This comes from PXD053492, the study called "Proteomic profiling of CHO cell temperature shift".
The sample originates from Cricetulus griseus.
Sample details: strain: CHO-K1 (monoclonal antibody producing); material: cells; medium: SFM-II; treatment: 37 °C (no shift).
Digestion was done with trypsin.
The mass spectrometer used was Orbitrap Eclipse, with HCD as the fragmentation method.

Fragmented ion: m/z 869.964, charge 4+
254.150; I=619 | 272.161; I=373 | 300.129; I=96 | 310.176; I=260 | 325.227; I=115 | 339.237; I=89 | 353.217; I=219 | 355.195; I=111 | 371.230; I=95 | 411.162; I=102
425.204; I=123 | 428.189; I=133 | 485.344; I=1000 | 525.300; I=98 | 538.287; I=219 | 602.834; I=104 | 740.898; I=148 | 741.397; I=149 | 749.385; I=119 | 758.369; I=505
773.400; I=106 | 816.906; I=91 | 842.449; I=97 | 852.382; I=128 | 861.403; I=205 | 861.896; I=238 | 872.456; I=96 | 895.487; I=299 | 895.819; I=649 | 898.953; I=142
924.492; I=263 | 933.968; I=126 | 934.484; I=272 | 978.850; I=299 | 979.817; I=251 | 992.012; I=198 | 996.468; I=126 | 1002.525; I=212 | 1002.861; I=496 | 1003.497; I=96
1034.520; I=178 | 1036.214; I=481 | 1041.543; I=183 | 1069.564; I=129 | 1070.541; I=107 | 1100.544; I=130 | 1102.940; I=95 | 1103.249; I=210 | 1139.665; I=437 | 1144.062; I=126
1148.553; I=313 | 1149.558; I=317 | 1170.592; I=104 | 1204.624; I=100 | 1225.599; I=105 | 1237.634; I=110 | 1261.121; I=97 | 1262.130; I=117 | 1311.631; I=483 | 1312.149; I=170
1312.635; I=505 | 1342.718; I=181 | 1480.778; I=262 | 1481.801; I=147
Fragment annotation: {"b_3-H2O": 254.150, "b_3": 272.161, "internal-PKI": 339.237, "b_4-H2O": 353.217, "internal-KPE": 355.195, "b_4": 371.230, "y_4": 485.344, "b_6-H2O": 525.300, "y_13++": 740.898, "y_13++ M+1": 741.397, "b_15-NH3++": 749.385, "b_9-H2O": 872.456, "y_24+++": 895.487, "y_24+++ M+1": 895.819, "y_25+++": 924.492, "y_26+++": 978.850, "y_27+++": 1002.525, "y_27+++ M+1": 1002.861, "y_28+++": 1036.214, "y_10": 1139.665, "y_22++": 1237.634, "y_24++": 1342.718, "y_13": 1480.778}
Plausible peptides:
  GITVTAYSPLGSPNRPWAKPEDPSLLEDPKIK	strong
Modified residues: none | Formula: C158H250N40O48 | Matched intensity: 48% | Bonds covered: 10 of 31 | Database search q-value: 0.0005 | Source protein: Aldose reductase-related protein 2 (AKR1B8, O08782) | Position in protein: 204-235 | Organism: Cricetulus griseus | Measured neutral mass: 3475.827 Da